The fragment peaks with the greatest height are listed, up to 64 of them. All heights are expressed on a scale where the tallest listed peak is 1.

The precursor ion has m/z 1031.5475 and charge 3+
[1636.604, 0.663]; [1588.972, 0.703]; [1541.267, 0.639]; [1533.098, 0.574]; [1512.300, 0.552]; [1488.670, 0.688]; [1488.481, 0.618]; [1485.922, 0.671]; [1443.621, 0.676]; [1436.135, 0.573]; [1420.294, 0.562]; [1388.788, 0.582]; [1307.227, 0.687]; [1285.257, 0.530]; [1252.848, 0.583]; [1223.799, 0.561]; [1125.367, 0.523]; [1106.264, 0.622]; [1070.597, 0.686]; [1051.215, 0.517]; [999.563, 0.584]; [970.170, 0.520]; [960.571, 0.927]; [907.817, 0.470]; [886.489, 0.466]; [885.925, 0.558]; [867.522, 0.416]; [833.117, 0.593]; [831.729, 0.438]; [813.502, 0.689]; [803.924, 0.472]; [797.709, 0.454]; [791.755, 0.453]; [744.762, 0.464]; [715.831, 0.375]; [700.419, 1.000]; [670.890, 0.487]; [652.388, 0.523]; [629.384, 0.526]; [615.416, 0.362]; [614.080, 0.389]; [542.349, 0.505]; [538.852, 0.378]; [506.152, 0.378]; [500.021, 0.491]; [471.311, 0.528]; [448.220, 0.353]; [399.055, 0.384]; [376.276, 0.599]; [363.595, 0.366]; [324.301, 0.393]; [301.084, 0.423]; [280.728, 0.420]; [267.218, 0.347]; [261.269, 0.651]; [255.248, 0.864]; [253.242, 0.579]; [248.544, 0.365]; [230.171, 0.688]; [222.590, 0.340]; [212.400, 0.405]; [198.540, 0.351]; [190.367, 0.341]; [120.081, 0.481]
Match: [TMT6plex]-QIASALFASPPTSTYEEALAYFEK[TMT6plex]
Confidence in the match: 90%
Mods: a TMT 6/10/11-plex tag on the N-terminus and a TMT 6/10/11-plex tag on K24; Cleavages seen: 11 of 23; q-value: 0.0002; Order not shown by the fragments: Q1-I2, A8-E17, A20-Y21, F22-E23
Ions assigned:
700.419: b5
960.571: b7
813.502: b6
230.171: intact tag
1070.597: y7
376.276: y1
999.563: y6
471.311: b2
629.384: b4
652.388: y3
542.349: b3
120.081: immonium F
886.489: y5

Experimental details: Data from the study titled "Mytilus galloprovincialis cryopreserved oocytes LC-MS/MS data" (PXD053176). The sample comes from Mytilus galloprovincialis. Proteins were subjected to digestion with trypsin. Mass spectrometer used: LTQ Orbitrap Elite.